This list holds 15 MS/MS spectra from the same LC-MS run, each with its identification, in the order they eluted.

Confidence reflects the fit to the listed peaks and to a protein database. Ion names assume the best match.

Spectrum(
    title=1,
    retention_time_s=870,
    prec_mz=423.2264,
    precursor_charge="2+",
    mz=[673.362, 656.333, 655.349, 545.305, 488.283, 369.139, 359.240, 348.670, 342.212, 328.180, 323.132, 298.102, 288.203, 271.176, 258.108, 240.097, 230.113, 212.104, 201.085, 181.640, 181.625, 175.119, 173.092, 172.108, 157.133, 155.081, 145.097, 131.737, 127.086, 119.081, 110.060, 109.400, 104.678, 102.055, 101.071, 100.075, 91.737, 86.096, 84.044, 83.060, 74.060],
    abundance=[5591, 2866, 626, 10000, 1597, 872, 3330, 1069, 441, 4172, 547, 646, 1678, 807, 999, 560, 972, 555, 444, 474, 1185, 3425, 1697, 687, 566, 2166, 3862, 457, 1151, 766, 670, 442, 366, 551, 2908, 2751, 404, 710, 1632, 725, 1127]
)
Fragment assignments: y1 = 175.119 | y2 = 288.203 | y3 = 359.240 | y4 = 488.283 | y5 = 545.305 | y6 = 673.362 | b2 = 173.092 | y2-NH3 = 271.176 | y3-NH3 = 342.212 | y6-H2O = 655.349 | y6-NH3 = 656.333 | y6-H2O++ = 328.180 | b2-H2O = 155.081 | a2 = 145.097 | internal EA = 201.085 | internal TQ-H2O = 212.104 | internal TQ = 230.113 | internal GEA-H2O = 240.097 | internal GEA = 258.108 | immonium T = 74.060 | immonium E-H2O = 84.044 | immonium L/I = 86.096 | immonium Q = 101.071 | immonium E = 102.055
Sequence: ATQGEAIR
Est. probability: 99%
Theoretical neutral mass: 844.4403 Da; Precursor mass error: -2.4 ppm; Order not shown by the fragments: A1-T2

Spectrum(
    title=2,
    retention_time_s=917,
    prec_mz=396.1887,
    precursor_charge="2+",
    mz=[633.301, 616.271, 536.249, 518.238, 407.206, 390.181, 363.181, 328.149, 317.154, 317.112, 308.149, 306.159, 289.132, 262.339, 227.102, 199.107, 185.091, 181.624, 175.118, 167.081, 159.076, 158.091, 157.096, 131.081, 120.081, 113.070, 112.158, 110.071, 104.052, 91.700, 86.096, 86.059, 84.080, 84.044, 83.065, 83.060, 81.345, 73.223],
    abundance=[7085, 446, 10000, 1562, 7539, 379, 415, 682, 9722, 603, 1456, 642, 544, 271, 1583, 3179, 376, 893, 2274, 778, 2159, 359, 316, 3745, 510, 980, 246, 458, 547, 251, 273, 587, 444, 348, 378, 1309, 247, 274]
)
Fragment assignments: y1 = 175.118 | y2 = 306.159 | y3 = 407.206 | y4 = 536.249 | y5 = 633.301 | y5++ = 317.154 | b2 = 159.076 | y1-NH3 = 158.091 | y2-NH3 = 289.132 | y3-NH3 = 390.181 | y4-H2O = 518.238 | y5-NH3 = 616.271 | y5-H2O++ = 308.149 | a2 = 131.081 | internal SP-CO = 157.096 | internal SP-H2O = 167.081 | internal SP = 185.091 | internal PE-CO = 199.107 | internal PE = 227.102 | internal PET = 328.149 | immonium E-H2O = 84.044 | immonium M = 104.052
Sequence: ASPETMR
Est. probability: 99%
Theoretical neutral mass: 790.3643 Da; Precursor mass error: -1.9 ppm; Order not shown by the fragments: A1-S2

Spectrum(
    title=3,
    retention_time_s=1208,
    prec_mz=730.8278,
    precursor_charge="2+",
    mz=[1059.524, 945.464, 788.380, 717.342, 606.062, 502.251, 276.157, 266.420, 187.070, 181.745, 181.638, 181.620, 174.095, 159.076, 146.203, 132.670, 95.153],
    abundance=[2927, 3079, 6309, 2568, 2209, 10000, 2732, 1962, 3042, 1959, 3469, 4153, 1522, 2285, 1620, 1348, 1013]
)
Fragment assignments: y2 = 276.157 | y4 = 502.251 | y6 = 717.342 | y7 = 788.380 | b2 = 187.070 | a2 = 159.076
Sequence: DASENGVASQPEEK
Est. probability: 90%
Theoretical neutral mass: 1459.6427 Da; Precursor mass error: -1.1 ppm; Order not shown by the fragments: D1-A2, S3-V7, S9-Q10, P11-E12, E13-K14

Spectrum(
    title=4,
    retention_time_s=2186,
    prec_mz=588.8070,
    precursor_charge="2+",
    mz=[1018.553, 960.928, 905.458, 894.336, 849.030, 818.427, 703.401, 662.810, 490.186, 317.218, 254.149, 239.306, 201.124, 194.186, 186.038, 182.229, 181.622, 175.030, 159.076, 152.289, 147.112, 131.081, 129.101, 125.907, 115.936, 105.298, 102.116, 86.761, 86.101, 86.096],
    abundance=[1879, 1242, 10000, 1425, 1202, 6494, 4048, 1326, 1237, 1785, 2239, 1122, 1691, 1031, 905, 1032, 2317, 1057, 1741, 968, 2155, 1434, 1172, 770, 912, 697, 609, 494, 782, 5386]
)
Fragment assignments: y1 = 147.112 | y3 = 317.218 | y7 = 703.401 | y8 = 818.427 | y9 = 905.458 | y10 = 1018.553 | b2 = 159.076 | y1-H2O = 129.101 | b3-H2O = 254.149 | a2 = 131.081 | internal LS = 201.124 | immonium L/I = 86.096
Sequence: GTLSDGTEVAVK
Est. probability: 99%
Theoretical neutral mass: 1175.6034 Da; Precursor mass error: -3.3 ppm; Order not shown by the fragments: G1-T2, G6-V9, A10-V11

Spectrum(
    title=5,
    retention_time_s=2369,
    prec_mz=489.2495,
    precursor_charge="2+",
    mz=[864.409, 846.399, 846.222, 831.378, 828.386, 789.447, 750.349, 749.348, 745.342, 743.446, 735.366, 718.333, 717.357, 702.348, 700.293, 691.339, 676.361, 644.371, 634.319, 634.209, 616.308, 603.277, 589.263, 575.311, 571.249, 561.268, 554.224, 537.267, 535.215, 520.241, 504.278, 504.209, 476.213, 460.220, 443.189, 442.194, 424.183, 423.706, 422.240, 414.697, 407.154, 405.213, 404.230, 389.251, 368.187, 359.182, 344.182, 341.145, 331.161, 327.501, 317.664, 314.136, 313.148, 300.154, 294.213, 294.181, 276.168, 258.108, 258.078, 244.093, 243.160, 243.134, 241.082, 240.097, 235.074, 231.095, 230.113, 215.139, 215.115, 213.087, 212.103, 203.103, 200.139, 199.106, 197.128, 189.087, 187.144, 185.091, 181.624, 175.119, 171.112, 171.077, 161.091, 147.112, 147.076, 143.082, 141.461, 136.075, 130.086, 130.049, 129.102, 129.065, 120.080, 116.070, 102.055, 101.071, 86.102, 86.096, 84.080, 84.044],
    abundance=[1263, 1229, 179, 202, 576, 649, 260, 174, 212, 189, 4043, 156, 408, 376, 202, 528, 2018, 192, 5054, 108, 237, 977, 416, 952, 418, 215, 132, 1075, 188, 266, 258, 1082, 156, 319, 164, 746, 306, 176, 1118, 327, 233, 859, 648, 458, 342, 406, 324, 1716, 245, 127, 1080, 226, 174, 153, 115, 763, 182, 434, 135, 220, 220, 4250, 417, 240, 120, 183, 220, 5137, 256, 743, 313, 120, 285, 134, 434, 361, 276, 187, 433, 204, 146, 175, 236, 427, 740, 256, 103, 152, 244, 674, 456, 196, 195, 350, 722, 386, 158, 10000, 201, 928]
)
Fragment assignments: y1 = 147.112 | y2 = 294.181 | y3 = 422.240 | y4 = 537.267 | y5 = 634.319 | y5++ = 317.664 | y6 = 735.366 | y6++ = 368.187 | y7 = 864.409 | b2 = 243.134 | b3 = 344.182 | y1-H2O = 129.102 | y1-NH3 = 130.086 | y3-H2O = 404.230 | y3-NH3 = 405.213 | y4-NH3 = 520.241 | y5-H2O = 616.308 | y6-H2O = 717.357 | y6-NH3 = 718.333 | y6-H2O++ = 359.182 | y7-H2O = 846.399 | y7-H2O++ = 423.706 | a2 = 215.139 | internal TP-CO = 171.112 | internal PD-CO = 185.091 | internal TP = 199.106 | internal ET-CO = 203.103 | internal PD = 213.087 | internal ET = 231.095 | internal DQ = 244.093 | internal TPD = 314.136 | internal PDQ = 341.145 | internal TPDQ = 442.194 | immonium E-H2O = 84.044 | immonium K-NH3 = 84.080 | immonium L/I = 86.096 | immonium Q = 101.071 | immonium E = 102.055 | immonium F = 120.080
Sequence: IETPDQFK
Est. probability: 99%
Theoretical neutral mass: 976.4866 Da; Precursor mass error: -2.2 ppm; Order not shown by the fragments: none
Likely also present: STITADLTR (2+, m/z 489.27): y1 = 175.119 | b2 = 189.087 | y2 = 276.168 | y3 = 389.251 | y4 = 504.278 | y5 = 575.311 | y6 = 676.361 | y7 = 789.447

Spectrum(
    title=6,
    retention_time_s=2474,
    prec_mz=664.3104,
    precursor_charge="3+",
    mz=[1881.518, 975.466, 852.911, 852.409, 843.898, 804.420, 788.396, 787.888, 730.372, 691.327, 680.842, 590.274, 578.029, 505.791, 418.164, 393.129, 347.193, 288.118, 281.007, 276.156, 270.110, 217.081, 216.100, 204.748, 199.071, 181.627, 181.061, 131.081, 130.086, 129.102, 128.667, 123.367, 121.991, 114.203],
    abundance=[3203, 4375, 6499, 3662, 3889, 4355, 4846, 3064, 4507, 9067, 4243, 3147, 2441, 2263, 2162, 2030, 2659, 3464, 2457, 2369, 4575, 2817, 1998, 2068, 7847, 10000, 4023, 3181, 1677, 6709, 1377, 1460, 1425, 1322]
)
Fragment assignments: y2 = 276.156 | y3 = 347.193 | y5 = 590.274 | y6 = 691.327 | y7 = 804.420 | y9 = 975.466 | y12++ = 680.842 | y13++ = 730.372 | y14++ = 787.888 | y15++ = 852.409 | b2 = 217.081 | b3 = 288.118 | y1-H2O = 129.102 | y1-NH3 = 130.086 | y15-NH3++ = 843.898 | b2-H2O = 199.071 | b3-H2O = 270.110 | internal TN = 216.100 | y14++ isotope = 788.396 | y15++ isotope = 852.911
Sequence: (+42.01)-SSAEDVKEQGNLTNEAEK
Est. probability: 99%
Theoretical neutral mass: 1989.9127 Da; Precursor mass error: -1.7 ppm; Order not shown by the fragments: S1-S2, K7-Q9, G10-N11, N14-E15, E17-K18

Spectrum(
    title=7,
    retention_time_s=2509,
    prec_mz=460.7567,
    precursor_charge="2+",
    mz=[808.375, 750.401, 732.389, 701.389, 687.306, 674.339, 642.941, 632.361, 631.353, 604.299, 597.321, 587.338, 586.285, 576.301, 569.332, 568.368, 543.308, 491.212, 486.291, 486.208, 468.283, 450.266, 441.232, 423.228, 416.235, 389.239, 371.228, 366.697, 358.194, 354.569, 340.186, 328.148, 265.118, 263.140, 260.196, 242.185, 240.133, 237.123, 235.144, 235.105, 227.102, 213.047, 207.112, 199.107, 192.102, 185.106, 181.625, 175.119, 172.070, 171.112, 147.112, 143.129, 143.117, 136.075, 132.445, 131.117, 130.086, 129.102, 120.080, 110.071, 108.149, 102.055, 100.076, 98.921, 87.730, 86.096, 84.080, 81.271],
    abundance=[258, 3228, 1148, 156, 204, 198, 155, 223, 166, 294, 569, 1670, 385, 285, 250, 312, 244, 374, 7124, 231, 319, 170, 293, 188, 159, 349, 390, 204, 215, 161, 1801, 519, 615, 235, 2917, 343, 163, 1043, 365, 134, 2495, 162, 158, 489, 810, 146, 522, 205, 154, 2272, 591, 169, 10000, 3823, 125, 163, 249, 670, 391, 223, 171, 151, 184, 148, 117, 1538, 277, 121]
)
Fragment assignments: y1 = 147.112 | y2 = 260.196 | y3 = 389.239 | y4 = 486.291 | y5 = 587.338 | y6 = 750.401 | b2 = 171.112 | y1-H2O = 129.102 | y1-NH3 = 130.086 | y2-H2O = 242.185 | y3-H2O = 371.228 | y4-H2O = 468.283 | y5-H2O = 569.332 | y6-H2O = 732.389 | y6-H2O++ = 366.697 | y7-H2O++ = 416.235 | a2 = 143.117 | internal TP = 199.107 | internal PE = 227.102 | internal VY-CO = 235.144 | internal YT-CO = 237.123 | internal VY = 263.140 | internal YT = 265.118 | internal TPE = 328.148 | internal PEL = 340.186 | internal TPEL = 441.232 | internal YTPE = 491.212 | immonium K-NH3 = 84.080 | immonium L/I = 86.096 | immonium E = 102.055 | immonium Y = 136.075
Sequence: AVYTPELK
Est. probability: 99%
Theoretical neutral mass: 919.5015 Da; Precursor mass error: -2.9 ppm; Order not shown by the fragments: A1-V2

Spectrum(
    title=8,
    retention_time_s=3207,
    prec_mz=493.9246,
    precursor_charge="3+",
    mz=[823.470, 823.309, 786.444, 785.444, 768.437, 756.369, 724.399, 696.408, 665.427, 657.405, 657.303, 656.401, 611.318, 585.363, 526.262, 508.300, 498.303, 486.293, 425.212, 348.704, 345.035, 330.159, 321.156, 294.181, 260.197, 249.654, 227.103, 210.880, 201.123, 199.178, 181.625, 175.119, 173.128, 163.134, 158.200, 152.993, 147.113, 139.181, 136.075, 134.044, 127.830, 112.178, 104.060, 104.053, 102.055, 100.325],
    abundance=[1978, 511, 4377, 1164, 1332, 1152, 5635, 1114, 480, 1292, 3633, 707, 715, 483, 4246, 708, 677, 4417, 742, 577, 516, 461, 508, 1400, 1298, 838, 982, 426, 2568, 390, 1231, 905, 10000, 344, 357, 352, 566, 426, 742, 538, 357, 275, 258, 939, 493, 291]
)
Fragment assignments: y1 = 175.119 | y3 = 425.212 | y4 = 526.262 | y5 = 657.303 | y6 = 756.369 | b4 = 498.303 | b4++ = 249.654 | b6 = 724.399 | b7 = 823.470 | y2-NH3 = 321.156 | a2 = 199.178 | a6 = 696.408 | immonium E = 102.055 | immonium M = 104.053 | immonium Y = 136.075
Sequence: LLRDPEVMTSYR
Est. probability: 99%
Theoretical neutral mass: 1478.7551 Da; Precursor mass error: -2.1 ppm; Order not shown by the fragments: L1-D4, P5-E6, S10-Y11
Likely also present: SIEAVPELK (2+, m/z 493.28): y1 = 147.113 | b2 = 201.123 | y2 = 260.197 | y4 = 486.293 | y5 = 585.363 | y6 = 656.401 | y7 = 785.444

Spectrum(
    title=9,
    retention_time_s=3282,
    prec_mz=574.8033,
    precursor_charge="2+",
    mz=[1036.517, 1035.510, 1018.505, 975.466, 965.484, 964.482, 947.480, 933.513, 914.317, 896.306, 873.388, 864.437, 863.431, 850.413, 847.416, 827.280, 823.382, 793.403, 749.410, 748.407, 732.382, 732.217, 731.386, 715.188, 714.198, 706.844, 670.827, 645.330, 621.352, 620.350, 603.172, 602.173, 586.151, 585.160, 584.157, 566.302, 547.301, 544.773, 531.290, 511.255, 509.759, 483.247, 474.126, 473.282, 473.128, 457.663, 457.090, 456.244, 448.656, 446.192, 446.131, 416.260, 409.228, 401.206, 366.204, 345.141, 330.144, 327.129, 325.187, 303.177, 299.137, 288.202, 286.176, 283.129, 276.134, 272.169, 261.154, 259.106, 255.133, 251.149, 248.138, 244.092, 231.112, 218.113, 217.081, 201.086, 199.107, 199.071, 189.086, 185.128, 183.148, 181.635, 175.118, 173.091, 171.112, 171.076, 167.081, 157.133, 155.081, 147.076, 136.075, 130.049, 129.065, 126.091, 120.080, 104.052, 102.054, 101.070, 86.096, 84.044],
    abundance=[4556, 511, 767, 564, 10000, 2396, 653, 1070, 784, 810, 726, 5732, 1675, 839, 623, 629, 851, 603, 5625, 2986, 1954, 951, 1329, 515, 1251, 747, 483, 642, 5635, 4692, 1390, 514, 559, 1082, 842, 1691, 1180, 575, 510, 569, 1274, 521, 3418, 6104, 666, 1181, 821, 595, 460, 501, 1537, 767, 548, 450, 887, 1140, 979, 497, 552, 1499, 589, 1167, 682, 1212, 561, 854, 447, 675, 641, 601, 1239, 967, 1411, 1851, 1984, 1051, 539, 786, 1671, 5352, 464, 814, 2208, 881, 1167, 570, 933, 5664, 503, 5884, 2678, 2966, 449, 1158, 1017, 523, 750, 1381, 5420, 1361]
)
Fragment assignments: y1 = 175.118 | y2 = 303.177 | y3 = 416.260 | y4 = 473.282 | y5 = 620.350 | y6 = 748.407 | y7 = 863.431 | y8 = 964.482 | y9 = 1035.510 | b2 = 185.128 | b3 = 286.176 | b4 = 401.206 | y6-NH3 = 731.386 | a2 = 157.133 | internal TDQ-H2O = 327.129 | internal TDQ = 345.141 | immonium Q-NH3 = 84.044 | immonium L/I = 86.096 | immonium Q = 101.070 | immonium F = 120.080
Sequence: LATDQFGLQR
Est. probability: 99%
Theoretical neutral mass: 1147.5986 Da; Precursor mass error: -5.7 ppm; Order not shown by the fragments: none

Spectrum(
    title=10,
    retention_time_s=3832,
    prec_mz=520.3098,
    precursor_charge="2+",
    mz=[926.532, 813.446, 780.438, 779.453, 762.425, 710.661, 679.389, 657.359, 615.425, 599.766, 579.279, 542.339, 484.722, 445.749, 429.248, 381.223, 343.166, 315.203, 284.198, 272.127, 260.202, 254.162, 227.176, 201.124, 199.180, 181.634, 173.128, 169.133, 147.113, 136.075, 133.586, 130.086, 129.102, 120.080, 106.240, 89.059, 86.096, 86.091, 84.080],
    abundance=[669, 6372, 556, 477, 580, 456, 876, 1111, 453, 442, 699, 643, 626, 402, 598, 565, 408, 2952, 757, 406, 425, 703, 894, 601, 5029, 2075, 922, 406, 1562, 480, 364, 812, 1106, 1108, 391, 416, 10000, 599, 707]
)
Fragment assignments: y1 = 147.113 | y3 = 315.203 | y4 = 429.248 | y6 = 657.359 | y8 = 813.446 | y9 = 926.532 | b2 = 227.176 | b3 = 284.198 | y1-H2O = 129.102 | y1-NH3 = 130.086 | y2-NH3 = 201.124 | a2 = 199.180 | internal GVD = 272.127 | immonium K-NH3 = 84.080 | immonium L/I = 86.096
Sequence: IIGVDLNPAK
Est. probability: 90%
Theoretical neutral mass: 1038.6073 Da; Precursor mass error: -2.2 ppm; Order not shown by the fragments: D5-L6, P8-A9

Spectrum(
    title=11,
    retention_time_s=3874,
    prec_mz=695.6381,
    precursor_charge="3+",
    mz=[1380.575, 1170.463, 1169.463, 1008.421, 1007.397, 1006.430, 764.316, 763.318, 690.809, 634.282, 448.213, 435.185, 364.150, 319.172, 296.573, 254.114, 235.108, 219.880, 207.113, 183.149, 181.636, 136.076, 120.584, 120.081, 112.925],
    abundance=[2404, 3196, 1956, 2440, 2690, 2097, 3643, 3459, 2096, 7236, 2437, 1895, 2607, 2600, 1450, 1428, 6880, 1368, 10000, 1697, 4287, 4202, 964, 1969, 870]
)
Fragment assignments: y3 = 319.172 | y4 = 448.213 | y6 = 634.282 | y7 = 763.318 | y10 = 1169.463 | b2 = 235.108 | b3 = 364.150 | b4 = 435.185 | a2 = 207.113 | immonium F = 120.081 | immonium Y = 136.076
Sequence: SFEAPSSPIYNEEGEESGR
Est. probability: 90%
Theoretical neutral mass: 2083.8971 Da; Precursor mass error: -2.2 ppm; Order not shown by the fragments: S1-F2, P5-I9, Y10-E12, G14-E15, S17-R19

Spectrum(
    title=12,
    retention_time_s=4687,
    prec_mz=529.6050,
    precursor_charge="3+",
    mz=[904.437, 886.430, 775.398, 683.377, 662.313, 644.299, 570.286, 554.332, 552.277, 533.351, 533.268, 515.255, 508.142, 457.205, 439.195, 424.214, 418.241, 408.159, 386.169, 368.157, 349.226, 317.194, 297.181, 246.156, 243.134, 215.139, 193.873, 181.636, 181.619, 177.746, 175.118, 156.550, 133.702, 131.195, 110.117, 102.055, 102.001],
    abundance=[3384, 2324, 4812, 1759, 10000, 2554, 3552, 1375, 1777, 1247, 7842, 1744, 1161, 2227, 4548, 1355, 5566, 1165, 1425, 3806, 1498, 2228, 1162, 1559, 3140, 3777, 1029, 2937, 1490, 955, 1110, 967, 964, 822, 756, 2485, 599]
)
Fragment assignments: y1 = 175.118 | y2 = 246.156 | y3 = 317.194 | y4 = 418.241 | y5 = 533.268 | y6 = 662.313 | y7 = 775.398 | y8 = 904.437 | b3 = 386.169 | b4 = 457.205 | b5 = 570.286 | b6 = 683.377 | y5-H2O = 515.255 | y6-H2O = 644.299 | y8-H2O = 886.430 | b3-H2O = 368.157 | b4-H2O = 439.195 | b5-H2O = 552.277 | a1 = 102.055 | internal LE-CO = 215.139 | internal LE = 243.134
Sequence: EQQALLELEDTAAR
Est. probability: 99%
Theoretical neutral mass: 1585.7948 Da; Precursor mass error: -1.0 ppm; Order not shown by the fragments: E1-Q3

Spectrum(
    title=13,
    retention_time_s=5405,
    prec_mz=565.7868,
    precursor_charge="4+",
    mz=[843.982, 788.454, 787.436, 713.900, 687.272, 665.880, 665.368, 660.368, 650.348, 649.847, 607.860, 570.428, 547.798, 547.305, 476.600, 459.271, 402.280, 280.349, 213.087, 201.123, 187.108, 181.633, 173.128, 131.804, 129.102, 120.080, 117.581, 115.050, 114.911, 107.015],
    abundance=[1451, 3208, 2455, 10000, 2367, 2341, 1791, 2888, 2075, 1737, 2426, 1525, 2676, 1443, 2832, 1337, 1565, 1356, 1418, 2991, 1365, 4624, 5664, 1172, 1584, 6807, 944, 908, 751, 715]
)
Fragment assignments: y3 = 402.280 | y5 = 660.368 | y6 = 788.454 | y10++ = 607.860 | y11++ = 665.368 | y12++ = 713.900 | y13++ = 787.436 | b2 = 115.050 | b7 = 687.272 | y1-H2O = 129.102 | internal PD = 213.087 | immonium F = 120.080
Sequence: GGESPMQFPDIEAIKEEVRK
Est. probability: 90%
Theoretical neutral mass: 2259.1205 Da; Precursor mass error: -1.1 ppm; Order not shown by the fragments: E3-Q7, I11-I14, V18-K20

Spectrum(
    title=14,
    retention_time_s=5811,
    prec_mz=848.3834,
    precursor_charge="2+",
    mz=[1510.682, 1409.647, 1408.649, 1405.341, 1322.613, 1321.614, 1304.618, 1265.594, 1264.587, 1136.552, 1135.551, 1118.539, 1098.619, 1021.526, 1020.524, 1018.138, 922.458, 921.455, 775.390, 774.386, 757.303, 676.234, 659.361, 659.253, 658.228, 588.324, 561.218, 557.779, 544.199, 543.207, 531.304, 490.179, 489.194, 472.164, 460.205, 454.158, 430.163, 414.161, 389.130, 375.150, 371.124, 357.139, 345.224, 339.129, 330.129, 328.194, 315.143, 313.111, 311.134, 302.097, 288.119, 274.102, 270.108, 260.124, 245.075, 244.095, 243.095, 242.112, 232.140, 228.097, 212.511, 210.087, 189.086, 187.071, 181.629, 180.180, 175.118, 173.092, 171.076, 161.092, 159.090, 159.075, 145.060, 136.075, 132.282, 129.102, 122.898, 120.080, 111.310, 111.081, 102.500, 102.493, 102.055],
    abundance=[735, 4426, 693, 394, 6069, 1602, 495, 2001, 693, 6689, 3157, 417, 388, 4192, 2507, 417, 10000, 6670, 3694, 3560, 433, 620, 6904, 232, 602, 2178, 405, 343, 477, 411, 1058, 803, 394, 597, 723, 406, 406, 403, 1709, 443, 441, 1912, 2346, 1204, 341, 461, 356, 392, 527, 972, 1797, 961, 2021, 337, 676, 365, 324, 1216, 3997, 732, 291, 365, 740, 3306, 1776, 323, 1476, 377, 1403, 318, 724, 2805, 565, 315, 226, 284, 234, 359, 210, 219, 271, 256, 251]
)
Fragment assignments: y1 = 175.118 | y2 = 232.140 | y3 = 345.224 | y4 = 531.304 | y5 = 588.324 | y6 = 659.361 | y7 = 774.386 | y8 = 921.455 | y9 = 1020.524 | y10 = 1135.551 | y11 = 1264.587 | y12 = 1321.614 | y13 = 1408.649 | b2 = 187.071 | b3 = 288.119 | b4 = 375.150 | b6 = 561.218 | b7 = 676.234 | y3-NH3 = 328.194 | b3-H2O = 270.108 | b4-H2O = 357.139 | b5-H2O = 414.161 | b6-H2O = 543.207 | b7-H2O = 658.228 | b8-H2O = 757.303 | a2 = 159.075 | a3 = 260.124 | internal SG = 145.060 | internal TS-CO = 161.092 | internal TS-H2O = 171.076 | internal AT = 173.092 | internal TS = 189.086 | internal ED = 245.075 | internal SGE = 274.102 | internal GED = 302.097 | internal AGW = 315.143 | internal SGED = 389.130 | immonium E = 102.055 | immonium F = 120.080 | immonium W = 159.090
Sequence: DATSGEDVFDAGWIGR
Est. probability: 99%
Theoretical neutral mass: 1694.7536 Da; Precursor mass error: -0.8 ppm; Order not shown by the fragments: D1-A2

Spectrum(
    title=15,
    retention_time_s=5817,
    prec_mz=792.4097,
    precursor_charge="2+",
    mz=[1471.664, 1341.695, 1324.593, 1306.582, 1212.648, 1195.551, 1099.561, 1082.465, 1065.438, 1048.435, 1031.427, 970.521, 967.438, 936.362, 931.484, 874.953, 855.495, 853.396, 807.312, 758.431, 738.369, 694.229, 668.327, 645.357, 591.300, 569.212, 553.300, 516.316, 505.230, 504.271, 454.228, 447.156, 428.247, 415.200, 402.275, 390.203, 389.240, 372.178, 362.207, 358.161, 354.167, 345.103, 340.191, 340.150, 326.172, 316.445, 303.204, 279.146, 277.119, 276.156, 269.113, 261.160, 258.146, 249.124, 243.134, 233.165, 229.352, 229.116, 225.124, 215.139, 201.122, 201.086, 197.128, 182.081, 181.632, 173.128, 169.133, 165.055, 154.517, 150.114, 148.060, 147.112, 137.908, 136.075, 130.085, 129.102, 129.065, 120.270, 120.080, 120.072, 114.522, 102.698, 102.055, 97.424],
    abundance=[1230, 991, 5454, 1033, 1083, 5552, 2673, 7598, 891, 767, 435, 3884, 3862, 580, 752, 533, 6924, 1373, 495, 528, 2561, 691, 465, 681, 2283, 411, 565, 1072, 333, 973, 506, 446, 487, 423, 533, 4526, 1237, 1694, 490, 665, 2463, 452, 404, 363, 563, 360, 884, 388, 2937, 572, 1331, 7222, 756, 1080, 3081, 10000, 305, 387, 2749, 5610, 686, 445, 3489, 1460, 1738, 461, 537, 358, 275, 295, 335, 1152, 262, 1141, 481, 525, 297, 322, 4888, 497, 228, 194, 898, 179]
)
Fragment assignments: y1 = 147.112 | y3 = 303.204 | y4 = 402.275 | y5 = 516.316 | y6 = 645.357 | y7 = 758.431 | y8 = 855.495 | y8++ = 428.247 | y9 = 970.521 | y10 = 1099.561 | y11 = 1212.648 | y12 = 1341.695 | b2 = 243.134 | b3 = 372.178 | y1-H2O = 129.102 | y1-NH3 = 130.085 | b2-H2O = 225.124 | b3-H2O = 354.167 | a1 = 102.055 | a2 = 215.139 | internal DPL = 326.172 | internal LED-H2O = 340.150 | internal LED = 358.161 | internal PLEN = 454.228 | internal PLENV = 553.300
Sequence: EIELEDPLENVGVK
Est. probability: 99%
Theoretical neutral mass: 1582.8090 Da; Precursor mass error: -2.6 ppm; Order not shown by the fragments: E1-I2, G12-V13
Likely also present: IFEIDNDFSDLEK (2+, m/z 792.87): b2 = 261.160 | y2 = 276.156 | y3 = 389.240 | b3 = 390.203 | y5 = 591.300 | y6 = 738.369 | y7 = 853.396 | y8 = 967.438 | y9 = 1082.465 | y10 = 1195.551 | y11 = 1324.593 | y12 = 1471.664

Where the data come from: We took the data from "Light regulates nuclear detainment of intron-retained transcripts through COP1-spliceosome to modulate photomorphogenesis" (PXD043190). The sample originates from Arabidopsis thaliana. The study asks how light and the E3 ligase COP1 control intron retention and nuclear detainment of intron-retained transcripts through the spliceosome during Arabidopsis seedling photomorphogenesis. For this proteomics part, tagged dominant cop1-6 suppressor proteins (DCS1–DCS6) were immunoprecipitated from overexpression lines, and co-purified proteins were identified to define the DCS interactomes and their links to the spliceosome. Conditions of this sample: genotype: DCS2 overexpression (YFP tag); treatment: immunoprecipitation bait DCS2 (YFP tag). The proteins had been digested by trypsin. The instrument was Orbitrap Fusion, and the fragmentation method was HCD.